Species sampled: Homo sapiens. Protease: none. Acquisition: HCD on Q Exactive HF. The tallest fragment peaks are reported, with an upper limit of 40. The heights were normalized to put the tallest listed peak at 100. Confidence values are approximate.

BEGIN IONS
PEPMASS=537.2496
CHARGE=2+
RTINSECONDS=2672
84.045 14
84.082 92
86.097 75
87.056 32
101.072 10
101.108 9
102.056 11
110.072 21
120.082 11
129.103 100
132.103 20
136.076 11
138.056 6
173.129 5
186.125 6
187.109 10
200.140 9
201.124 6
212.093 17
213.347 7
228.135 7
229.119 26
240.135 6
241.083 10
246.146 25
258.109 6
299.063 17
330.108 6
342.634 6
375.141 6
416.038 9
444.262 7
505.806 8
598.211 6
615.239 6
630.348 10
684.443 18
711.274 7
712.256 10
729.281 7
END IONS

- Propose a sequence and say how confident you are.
  QEENNNVNL, 0.99

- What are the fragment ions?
  y1 = 132.10, y2 = 246.15, b2 = 258.11, b5 = 615.24, b6 = 729.28, y2-H2O = 228.14, y2-NH3 = 229.12, b2-NH3 = 241.08, b5-NH3 = 598.21, b6-H2O = 711.27, b6-NH3 = 712.26, a1 = 101.07, imm. E-H2O = 84.05, imm. L/I = 86.10, imm. N = 87.06, imm. E = 102.06

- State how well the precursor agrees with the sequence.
  The error is +5.7 ppm relative to the theoretical m/z of 537.2465.

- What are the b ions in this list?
  b2, b5 and b6.

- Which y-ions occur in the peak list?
  y1 and y2.

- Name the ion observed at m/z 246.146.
  The signal at m/z 246.146 corresponds to y2, namely the last 2 residues (NL), charge 1+.